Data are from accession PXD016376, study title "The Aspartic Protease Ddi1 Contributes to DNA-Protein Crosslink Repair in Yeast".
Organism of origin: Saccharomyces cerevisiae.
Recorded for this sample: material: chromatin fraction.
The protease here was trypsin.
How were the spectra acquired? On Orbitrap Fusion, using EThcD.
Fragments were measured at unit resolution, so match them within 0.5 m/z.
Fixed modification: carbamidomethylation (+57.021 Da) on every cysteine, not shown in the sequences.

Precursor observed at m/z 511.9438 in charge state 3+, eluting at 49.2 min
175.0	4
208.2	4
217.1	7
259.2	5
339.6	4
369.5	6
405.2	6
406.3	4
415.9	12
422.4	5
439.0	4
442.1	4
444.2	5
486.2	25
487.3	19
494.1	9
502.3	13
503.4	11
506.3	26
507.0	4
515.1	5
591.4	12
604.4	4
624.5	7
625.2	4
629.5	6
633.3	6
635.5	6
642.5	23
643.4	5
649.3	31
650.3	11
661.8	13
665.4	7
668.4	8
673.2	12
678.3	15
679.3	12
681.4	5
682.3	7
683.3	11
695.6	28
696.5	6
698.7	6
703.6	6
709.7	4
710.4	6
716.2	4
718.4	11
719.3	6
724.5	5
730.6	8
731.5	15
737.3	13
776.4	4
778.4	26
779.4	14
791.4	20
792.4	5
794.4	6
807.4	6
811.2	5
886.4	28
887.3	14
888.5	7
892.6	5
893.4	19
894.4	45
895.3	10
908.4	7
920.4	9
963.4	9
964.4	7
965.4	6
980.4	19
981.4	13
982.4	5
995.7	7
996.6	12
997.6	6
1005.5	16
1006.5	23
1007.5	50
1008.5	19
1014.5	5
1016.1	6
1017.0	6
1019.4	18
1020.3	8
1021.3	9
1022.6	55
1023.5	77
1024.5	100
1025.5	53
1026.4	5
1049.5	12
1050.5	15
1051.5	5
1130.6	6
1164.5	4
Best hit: QLLNRDEFPVFR [99%]
PTMs: none | Chemical formula: C70H108N20O19 | Theoretical neutral mass: 1532.8100 Da | Precursor error: -0.3 ppm | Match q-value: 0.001 | Protein match: TATA-binding protein-associated factor MOT1 (MOT1, P32333) | Protein's organism: Saccharomyces cerevisiae | Residues the ladder does not order: L3-N4, V10-F11
Identified fragments: 175.0 y1, 259.2 c2, 405.2 z3, 486.2 c4, 502.3 z4, 642.5 c5, 649.3 z5, 665.4 y5, 695.6 z11++, 778.4 z6, 794.4 y6, 886.4 c7, 893.4 z7, 1049.5 z8